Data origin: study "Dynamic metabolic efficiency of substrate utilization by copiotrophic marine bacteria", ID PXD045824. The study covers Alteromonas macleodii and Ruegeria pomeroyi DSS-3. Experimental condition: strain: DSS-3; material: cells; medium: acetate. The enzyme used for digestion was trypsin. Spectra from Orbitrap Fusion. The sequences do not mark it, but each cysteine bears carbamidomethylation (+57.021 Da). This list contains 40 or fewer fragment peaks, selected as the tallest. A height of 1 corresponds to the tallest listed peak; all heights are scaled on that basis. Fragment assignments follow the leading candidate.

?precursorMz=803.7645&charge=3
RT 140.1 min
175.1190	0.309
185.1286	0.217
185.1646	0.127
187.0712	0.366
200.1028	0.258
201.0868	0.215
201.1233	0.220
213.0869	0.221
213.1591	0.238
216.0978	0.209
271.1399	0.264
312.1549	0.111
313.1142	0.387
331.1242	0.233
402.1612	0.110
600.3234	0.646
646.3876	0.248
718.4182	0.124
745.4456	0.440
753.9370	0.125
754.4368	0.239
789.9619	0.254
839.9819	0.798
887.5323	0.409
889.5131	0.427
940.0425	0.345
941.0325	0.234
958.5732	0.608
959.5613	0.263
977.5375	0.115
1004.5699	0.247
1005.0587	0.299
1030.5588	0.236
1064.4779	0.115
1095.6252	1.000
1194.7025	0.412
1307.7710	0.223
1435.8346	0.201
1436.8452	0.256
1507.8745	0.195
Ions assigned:
ion	m/z
y10	1095.6252
y17^2	839.9819
y9	958.5732
y18^2	889.5131
y11	1194.7025
y8	887.5323
b4-H2O	313.1142
b2	187.0712
y19^2	940.0425
y1	175.1190
int(AAGA)	271.1399
int(AAG)	200.1028
y14+i	1436.8452
y6	646.3876
y20^2	1004.5699
int(LV)	213.1591
b4	331.1242
y12	1307.7710
int(TV)	201.1233
int(AL)	185.1286
int(AE)	201.0868
int(SGA)	216.0978
y14	1435.8346
int(LV-CO)	185.1646
y15^2	753.9370
y14^2	718.4182
b5	402.1612
Call: ADSGAETVTAAGALVHALQTLGVTR
ID confidence: 0.99
Other contenders: none in contention
PTMs: none
Elemental formula: C102H173N31O36
Intensity explained: 72%
Backbone bonds with an ion: 15 of 24
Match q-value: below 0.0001
Protein: Asp/Glu/Hydantoin racemase family protein (SPO1698, Q5LSR8)
Species: Ruegeria pomeroyi
Precursor neutral mass: 2408.272 Da